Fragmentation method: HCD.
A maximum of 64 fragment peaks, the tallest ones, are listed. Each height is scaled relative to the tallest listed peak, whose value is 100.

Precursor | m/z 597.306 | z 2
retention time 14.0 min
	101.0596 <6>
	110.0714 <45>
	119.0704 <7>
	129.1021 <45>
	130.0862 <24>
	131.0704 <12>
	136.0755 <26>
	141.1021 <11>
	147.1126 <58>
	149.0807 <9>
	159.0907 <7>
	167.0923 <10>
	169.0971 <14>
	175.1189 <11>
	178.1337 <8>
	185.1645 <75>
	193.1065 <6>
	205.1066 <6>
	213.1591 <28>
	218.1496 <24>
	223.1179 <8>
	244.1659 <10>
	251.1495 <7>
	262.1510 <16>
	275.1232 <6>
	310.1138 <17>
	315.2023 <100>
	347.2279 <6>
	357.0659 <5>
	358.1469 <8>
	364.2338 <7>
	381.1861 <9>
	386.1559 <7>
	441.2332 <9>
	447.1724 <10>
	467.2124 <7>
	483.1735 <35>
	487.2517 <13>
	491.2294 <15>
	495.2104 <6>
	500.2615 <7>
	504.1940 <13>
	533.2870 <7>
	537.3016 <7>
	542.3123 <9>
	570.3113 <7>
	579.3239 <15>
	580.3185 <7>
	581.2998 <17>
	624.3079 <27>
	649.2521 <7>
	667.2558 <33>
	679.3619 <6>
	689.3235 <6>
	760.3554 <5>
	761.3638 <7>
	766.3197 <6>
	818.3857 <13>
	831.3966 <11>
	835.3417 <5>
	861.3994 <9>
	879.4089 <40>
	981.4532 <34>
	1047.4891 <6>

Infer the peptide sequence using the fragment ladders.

The precursor sits at m/z 597.306 with charge 2+, so the neutral mass is 1192.597 Da.

y ladder from the C-terminus, baseline water + proton = 19.018:
y1 147.1126: +128.0948 = K
y2 218.1496: +71.0370 = A
y3 315.2023: +97.0527 = P
y5 487.2517: +172.0494 = a gap that fits D + G (order open)
y6 624.3079: +137.0562 = H
y7 761.3638: +137.0559 = H
y8 818.3857: +57.0219 = G
y9 981.4532: +163.0675 = Y
From the end of the y ladder to the whole peptide (MH+): 212.15 = a gap that fits L/I + V (order open)

Start at 1.007 (a proton) and follow the b series from the N-terminus:
b2 213.1591: +212.1518 = a gap that fits L/I + V (order open)
b ion 879.4089: +666.2498 = a gap, not read here
b ion 1047.4891: +168.0802 = a gap that fits A + P (order open)
Subtracting water and the last b ion from MH+: 128.11 = K

So far the sequence reads [212.1518 Da]YGHH[172.0494 Da]PAK, with masses in place of the unread parts.

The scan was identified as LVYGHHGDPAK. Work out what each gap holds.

The gap of 212.1518 is LV, calculated 212.152.
The gap of 172.0494 is GD, calculated 172.048.
Calculated mass 1192.599 Da; observed 1192.597 Da.

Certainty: 0.99
Peak assignments:
110.0714  imm(H)
129.1021  y1-H2O
130.0862  y1-NH3
136.0755  imm(Y)
141.1021  int. PA-CO
147.1126  y1
169.0971  int. PA
185.1645  a2
213.1591  b2
218.1496  y2
275.1232  int. HH
310.1138  int. HGD
315.2023  y3
381.1861  y7^2
447.1724  int. HHGD
487.2517  y5
491.2294  y9^2
495.2104  int. YGHH
624.3079  y6
761.3638  y7
818.3857  y8
861.3994  b8-H2O
879.4089  b8
981.4532  y9
1047.4891  b10